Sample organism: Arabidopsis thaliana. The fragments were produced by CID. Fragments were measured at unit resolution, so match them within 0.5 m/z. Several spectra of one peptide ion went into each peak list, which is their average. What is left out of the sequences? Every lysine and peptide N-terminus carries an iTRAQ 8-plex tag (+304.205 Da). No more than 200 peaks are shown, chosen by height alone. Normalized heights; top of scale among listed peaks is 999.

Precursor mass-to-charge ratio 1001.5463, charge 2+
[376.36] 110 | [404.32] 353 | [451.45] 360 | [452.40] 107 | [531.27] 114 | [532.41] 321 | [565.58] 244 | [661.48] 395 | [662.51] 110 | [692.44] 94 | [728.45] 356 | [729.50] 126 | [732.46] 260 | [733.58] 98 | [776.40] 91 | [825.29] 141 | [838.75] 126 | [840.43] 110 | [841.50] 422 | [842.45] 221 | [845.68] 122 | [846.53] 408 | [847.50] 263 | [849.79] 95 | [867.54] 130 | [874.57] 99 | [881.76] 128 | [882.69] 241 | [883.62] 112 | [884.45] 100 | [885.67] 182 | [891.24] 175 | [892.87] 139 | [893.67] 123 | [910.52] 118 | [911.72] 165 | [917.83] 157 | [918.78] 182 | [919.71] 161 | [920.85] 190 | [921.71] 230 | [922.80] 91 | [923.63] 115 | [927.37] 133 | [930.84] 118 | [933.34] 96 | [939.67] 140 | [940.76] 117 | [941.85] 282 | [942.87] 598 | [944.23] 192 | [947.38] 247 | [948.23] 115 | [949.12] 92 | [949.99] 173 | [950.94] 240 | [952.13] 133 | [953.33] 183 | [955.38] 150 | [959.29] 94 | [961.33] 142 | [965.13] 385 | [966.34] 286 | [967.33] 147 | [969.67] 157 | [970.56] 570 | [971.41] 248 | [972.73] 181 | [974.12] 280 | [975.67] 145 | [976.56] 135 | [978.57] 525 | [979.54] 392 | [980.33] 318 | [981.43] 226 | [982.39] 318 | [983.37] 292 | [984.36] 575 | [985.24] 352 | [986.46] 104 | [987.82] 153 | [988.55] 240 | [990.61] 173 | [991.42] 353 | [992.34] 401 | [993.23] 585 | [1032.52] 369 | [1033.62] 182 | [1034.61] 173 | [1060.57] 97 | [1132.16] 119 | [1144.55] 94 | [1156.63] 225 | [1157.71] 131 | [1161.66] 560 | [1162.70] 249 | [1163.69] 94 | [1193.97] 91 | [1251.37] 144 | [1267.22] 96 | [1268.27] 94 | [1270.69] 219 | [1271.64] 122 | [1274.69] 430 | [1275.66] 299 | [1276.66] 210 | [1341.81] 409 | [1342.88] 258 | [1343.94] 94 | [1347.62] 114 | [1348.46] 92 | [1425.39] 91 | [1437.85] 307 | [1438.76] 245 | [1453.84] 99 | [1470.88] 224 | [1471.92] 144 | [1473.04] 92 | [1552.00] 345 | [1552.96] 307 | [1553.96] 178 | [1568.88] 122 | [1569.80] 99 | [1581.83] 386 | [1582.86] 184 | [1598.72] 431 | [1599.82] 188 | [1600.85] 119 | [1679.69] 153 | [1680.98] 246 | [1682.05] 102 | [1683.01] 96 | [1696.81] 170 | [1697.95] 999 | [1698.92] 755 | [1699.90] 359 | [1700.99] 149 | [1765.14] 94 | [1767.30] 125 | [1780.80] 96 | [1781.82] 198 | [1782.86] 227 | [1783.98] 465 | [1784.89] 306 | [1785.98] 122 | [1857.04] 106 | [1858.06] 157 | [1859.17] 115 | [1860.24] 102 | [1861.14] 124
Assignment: VQEANWELYNK
Confidence: confident, 99%
Other contenders: none found
PTMs: only the fixed ones; Molecular formula: C77[13C]14H140N22[15N]2O26; Intensity explained: 31%; Residues whose order the peaks leave open: none
Peaks accounted for: 451.45 is y(1)+, 728.45 is y(3)+, 841.50 is y(4)+, 970.56 is y(5)+, 1156.63 is y(6)+, 1270.69 is y(7)+, 1341.81 is y(8)+, 1470.88 is y(9)+, 1598.72 is y(10)+, 404.32 is b(1)+, 532.41 is b(2)+, 661.48 is b(3)+, 732.46 is b(4)+, 846.53 is b(5)+, 1032.52 is b(6)+, 1161.66 is b(7)+, 1274.69 is b(8)+, 1437.85 is b(9)+, 1144.55 is b(7)-NH3+, 376.36 is a(1)+, 992.34 is precursor-H2O++, 452.40 is y(1)+ isotope, 662.51 is b(3)+ isotope, 729.50 is y(3)+ isotope, 733.58 is b(4)+ isotope, 842.45 is y(4)+ isotope, 847.50 is b(5)+ isotope, 971.41 is y(5)+ isotope, 1033.62 is b(6)+ isotope, 1157.71 is y(6)+ isotope, 1162.70 is b(7)+ isotope, 1271.64 is y(7)+ isotope, 1275.66 is b(8)+ isotope, 1342.88 is y(8)+ isotope, 1438.76 is b(9)+ isotope, 1471.92 is y(9)+ isotope, 1599.82 is y(10)+ isotope